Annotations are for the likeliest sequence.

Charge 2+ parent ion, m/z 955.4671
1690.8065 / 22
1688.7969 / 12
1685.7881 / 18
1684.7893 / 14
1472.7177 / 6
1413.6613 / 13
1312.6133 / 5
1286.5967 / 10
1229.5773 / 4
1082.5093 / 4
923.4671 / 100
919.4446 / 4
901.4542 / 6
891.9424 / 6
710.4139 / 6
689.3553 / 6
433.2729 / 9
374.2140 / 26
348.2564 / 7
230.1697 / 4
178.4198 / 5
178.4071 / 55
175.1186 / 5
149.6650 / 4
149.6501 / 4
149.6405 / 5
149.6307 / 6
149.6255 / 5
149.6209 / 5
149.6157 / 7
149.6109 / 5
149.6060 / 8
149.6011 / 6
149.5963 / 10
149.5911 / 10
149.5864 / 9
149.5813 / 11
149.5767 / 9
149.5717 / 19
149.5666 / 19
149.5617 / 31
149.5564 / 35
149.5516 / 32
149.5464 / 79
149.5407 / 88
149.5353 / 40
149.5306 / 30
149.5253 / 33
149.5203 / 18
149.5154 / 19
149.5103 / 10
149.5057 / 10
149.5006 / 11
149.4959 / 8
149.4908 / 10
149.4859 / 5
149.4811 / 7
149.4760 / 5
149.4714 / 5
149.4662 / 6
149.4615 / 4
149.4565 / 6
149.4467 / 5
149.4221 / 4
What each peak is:
175.12 y(1) +R
374.21 y(3) +AQ
689.36 y(6) +VTD
919.44 y(8) +TE
1082.51 y(9) +Y
1229.58 y(10) +F
433.27 b(1) +(tmtpro)-Q
1312.61 y(11)-CH4SO
1413.66 y(12)-CH4SO
1472.72 b(10)-CH4SO
923.47 prec-CH4SO²⁺
Proposed peptide: (tmtpro)-QTM(ox)FYTEVTDAQR [probable]
Molecular formula: C76[13C]7H129N19[15N]2O28S
Error: -0.8 ppm
Protein match: Uridine diphosphate glucose pyrophosphatase NUDT14 (NUDT14, O95848)
Position in protein: 153-165
Protein's organism: Homo sapiens
Precursor neutral mass: 1908.920 Da

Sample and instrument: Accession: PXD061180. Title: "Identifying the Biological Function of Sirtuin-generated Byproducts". Derived from Homo sapiens. Conditions of this sample: strain: HCT116; material: cell lysate; extract: soluble fraction after 48-58 °C heat gradient; multiplexed treatments: water control, O-acetyl-ADP-ribose, ADP-ribose, nicotinamide, NAD, AMP (1 mM each). The sample was digested using trypsin. The instrument in this experiment was Orbitrap Fusion Lumos; ions were fragmented by HCD.